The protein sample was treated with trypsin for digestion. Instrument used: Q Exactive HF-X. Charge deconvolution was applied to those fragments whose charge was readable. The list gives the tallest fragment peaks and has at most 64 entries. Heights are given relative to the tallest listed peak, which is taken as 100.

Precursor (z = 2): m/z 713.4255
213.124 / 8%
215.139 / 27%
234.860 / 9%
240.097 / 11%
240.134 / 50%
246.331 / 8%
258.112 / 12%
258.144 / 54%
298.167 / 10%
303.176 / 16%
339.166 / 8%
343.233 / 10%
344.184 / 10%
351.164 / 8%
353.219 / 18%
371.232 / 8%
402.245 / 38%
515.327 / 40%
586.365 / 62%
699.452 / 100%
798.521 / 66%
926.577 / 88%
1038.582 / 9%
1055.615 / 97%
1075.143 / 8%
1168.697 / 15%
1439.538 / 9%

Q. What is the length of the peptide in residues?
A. A total of 13 residues.

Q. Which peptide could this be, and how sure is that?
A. GVTLEQVLAIVQR
Assignment confidence: 0.99

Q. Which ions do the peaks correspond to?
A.
y6: 699.45
y9: 1055.62
y8: 926.58
y7: 798.52
y5: 586.37
b3: 258.14
b3-H2O: 240.13
y4: 515.33
y3: 402.25
internal-TL: 215.14
b4-H2O: 353.22
y2: 303.18
y10: 1168.70
a4: 343.23
y9-NH3: 1038.58
b4: 371.23

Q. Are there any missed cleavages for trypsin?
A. None present.

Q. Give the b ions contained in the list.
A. b3 and b4.